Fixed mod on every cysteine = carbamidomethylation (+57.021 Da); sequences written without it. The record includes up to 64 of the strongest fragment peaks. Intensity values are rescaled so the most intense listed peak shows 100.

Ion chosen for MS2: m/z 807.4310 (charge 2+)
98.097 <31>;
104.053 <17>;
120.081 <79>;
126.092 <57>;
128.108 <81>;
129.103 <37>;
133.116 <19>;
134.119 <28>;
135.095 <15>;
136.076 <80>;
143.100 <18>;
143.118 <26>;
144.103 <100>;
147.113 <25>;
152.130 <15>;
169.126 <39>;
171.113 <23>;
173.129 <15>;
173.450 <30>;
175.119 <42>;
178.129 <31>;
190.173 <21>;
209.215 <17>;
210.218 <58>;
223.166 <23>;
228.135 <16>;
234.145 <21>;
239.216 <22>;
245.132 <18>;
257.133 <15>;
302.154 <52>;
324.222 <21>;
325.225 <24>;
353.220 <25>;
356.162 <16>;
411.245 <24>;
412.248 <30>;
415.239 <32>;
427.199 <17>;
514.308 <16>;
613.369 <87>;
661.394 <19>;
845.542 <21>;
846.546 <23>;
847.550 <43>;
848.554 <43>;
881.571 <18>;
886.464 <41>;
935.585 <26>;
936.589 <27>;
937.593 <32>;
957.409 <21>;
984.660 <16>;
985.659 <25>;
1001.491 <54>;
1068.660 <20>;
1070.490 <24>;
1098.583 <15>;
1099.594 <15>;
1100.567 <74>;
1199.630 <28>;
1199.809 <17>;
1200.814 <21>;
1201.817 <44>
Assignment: GIMLVVDGTDPELVR
P(correct): 99%
Chemical formula: C70H120N18O23S; Calculated monoisotopic mass: 1612.8494 Da; Precursor mass error: -1.2 ppm; Matched intensity: 24%; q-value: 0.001
Peaks accounted for:
104.053 immonium M
143.118 a2
171.113 b2
175.119 y1
302.154 b3
415.239 b4
514.308 b5
613.369 b6
886.464 b9
1001.491 b10
1100.567 y10
1199.630 y11

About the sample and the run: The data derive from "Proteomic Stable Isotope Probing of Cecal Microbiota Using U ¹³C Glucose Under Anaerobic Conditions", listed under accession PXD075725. Peptides were generated by digestion with trypsin. Data were collected with HCD fragmentation on Orbitrap Fusion Lumos.